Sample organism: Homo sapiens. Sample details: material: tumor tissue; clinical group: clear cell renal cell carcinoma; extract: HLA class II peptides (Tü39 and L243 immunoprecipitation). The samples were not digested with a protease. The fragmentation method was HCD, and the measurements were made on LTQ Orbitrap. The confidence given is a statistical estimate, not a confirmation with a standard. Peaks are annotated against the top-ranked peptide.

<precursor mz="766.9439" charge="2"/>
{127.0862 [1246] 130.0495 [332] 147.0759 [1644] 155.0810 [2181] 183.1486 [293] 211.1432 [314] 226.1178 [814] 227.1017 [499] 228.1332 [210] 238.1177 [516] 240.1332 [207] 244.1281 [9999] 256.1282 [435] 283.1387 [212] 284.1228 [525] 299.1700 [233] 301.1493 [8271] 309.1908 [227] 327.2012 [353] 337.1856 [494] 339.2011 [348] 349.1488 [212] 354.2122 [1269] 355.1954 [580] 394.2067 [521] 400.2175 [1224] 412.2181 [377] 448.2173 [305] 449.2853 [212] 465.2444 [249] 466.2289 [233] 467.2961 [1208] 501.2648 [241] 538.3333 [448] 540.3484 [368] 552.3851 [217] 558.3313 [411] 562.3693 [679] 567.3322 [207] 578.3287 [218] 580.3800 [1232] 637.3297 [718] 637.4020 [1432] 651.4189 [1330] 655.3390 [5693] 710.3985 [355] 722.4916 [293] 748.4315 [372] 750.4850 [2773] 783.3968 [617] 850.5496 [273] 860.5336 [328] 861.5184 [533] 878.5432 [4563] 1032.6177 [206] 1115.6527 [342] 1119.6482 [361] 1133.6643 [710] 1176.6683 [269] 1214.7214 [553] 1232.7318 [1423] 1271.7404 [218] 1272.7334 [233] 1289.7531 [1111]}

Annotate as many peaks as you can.
147.0759 is y1 +Q, 244.1281 is y2 +P, 301.1493 is y3 +G, 400.2175 is y4 +V, 501.2648 is y5 +T, 655.3390 is y7 +PG, 783.3968 is y8 +Q, 710.3985 is y14^2, 211.1432 is b2 +IP, 339.2011 is b3 +Q, 467.2961 is b4 +K, 580.3800 is b5 +I, 651.4189 is b6 +A, 750.4850 is b7 +V, 878.5432 is b8 +Q, 1032.6177 is b10 +PG, 1133.6643 is b11 +T, 567.3322 is b11^2, 1232.7318 is b12 +V, 1289.7531 is b13 +G, 130.0495 is y1-NH3, 226.1178 is y2-H2O, 227.1017 is y2-NH3, 283.1387 is y3-H2O, 284.1228 is y3-NH3, 637.3297 is y7-H2O, 1176.6683 is y12-H2O, 449.2853 is b4-H2O, 562.3693 is b5-H2O, 860.5336 is b8-H2O, 861.5184 is b8-NH3, 1115.6527 is b11-H2O, 558.3313 is b11-H2O^2, 1214.7214 is b12-H2O, 1271.7404 is b13-H2O, 1272.7334 is b13-NH3, 183.1486 is a2, 552.3851 is a5, 722.4916 is a7, 850.5496 is a8, 127.0862 is internal-PG-CO, 155.0810 is internal-PG, 228.1332 is internal-VQ, 238.1177 is internal-PGT-H2O, 256.1282 is internal-PGT, 299.1700 is internal-AVQ, 354.2122 is internal-PQK, 355.1954 is internal-PGTV, 412.2181 is internal-PGTVG, 538.3333 is internal-PQKIA, 637.4020 is internal-PQKIAV

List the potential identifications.
1) IPQKIAVQPGTVGPQ - firm, 99%

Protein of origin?
Collagen alpha-2(IV) chain (COL4A2, P08572), residues 1393 to 1407.

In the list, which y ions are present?
y1, y2, y3, y4, y5, y7, y8 and y14.

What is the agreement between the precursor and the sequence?
The deviation from the calculated m/z of 766.9434 is +0.7 ppm.